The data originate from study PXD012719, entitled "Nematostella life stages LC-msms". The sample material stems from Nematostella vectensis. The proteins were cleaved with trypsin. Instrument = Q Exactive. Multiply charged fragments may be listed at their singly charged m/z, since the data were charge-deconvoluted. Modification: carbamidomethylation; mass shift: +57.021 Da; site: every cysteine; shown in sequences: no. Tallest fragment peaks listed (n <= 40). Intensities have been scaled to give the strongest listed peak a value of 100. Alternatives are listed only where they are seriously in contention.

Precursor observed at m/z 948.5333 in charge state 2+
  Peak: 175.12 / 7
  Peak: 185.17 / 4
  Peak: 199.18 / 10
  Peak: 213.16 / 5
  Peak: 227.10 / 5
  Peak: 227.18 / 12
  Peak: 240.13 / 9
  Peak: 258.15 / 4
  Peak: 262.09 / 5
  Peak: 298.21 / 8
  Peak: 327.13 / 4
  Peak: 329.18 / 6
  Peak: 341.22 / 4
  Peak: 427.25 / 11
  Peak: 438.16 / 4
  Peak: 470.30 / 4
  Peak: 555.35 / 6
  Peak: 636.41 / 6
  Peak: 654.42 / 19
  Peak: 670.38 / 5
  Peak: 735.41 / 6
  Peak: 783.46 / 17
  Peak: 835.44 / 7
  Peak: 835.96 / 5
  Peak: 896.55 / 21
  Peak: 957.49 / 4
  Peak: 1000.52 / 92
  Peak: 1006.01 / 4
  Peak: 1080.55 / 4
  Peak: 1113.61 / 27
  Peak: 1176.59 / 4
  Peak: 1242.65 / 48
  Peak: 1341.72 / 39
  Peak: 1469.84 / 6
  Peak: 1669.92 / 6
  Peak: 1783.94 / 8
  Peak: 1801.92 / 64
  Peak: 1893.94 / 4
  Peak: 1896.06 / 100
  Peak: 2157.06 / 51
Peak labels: precursor 1896.06, y8 1000.52, y10 1242.65, y11 1341.72, y9 1113.61, b8 896.55, b6 654.42, b7 783.46, b2 227.18, b4 427.25, a2 199.18, EK-18 internal 240.13, b3 298.21, y14^2 835.44, y1 175.12, y12^2 735.41, b5 555.35, AEK internal 329.18, b6-18 636.41, EK internal 258.15, KVEL internal 470.30
Proposed peptide: LIAEKVELPLQEVCVR, 99%
Modified residues: only the fixed ones; Precursor mass error: -1.6 ppm; Intensity explained: 70%; Backbone bonds with an ion: 8 of 15; Species: Nematostella vectensis; Order not fixed by the main ion series: P9-V15